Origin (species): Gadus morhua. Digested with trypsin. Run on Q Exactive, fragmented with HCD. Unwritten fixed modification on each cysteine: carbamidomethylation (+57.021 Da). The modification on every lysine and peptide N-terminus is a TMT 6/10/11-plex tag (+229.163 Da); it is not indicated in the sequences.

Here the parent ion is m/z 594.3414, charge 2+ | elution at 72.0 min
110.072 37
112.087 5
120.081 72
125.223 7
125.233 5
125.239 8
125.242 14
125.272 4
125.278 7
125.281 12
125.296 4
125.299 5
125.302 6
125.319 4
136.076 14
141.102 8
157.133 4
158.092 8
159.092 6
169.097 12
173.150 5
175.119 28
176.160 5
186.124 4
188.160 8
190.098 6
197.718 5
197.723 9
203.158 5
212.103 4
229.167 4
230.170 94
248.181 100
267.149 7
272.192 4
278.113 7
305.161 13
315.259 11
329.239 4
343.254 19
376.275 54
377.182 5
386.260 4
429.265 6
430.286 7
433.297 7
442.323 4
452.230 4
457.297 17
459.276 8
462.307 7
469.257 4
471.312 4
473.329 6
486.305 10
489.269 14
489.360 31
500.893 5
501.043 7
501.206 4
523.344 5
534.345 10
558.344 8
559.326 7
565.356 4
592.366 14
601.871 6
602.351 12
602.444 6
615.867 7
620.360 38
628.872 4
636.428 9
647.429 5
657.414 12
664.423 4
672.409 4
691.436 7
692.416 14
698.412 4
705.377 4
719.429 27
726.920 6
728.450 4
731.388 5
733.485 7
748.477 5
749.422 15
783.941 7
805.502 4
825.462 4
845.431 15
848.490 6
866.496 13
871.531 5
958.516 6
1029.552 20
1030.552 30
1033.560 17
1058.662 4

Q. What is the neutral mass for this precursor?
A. 1186.668 Da, the result of (m/z minus 1.00728) times 2.

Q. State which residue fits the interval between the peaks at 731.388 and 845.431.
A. The residue mass of asparagine (N) is 114.043, which matches the gap of 114.043.

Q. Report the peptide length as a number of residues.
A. 7 residues in total.

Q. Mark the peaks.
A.
- 175.119: y1
- 469.257: y3
- 731.388: y5
- 845.431: y6
- 343.254: b1
- 457.297: b2
- 620.360: b3
- 719.429: b4
- 866.496: b5
- 158.092: y1-NH3
- 305.161: y2-NH3
- 452.230: y3-NH3
- 602.351: b3-H2O
- 848.490: b5-H2O
- 315.259: a1
- 592.366: a3
- 691.436: a4
- 377.182: internal NYV
- 112.087: imm. R-NH3
- 120.081: imm. F
- 136.076: imm. Y
- 230.170: whole tag

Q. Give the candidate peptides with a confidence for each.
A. INYVFFR
Certainty: 0.98
Lower-ranked matches: none

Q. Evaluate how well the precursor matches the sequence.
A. Theoretical m/z 594.3424; mass error -1.6 ppm.

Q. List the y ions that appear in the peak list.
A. y1, y3, y5 and y6.

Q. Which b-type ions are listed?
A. b1, b2, b3, b4 and b5.

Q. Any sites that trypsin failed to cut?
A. It has none.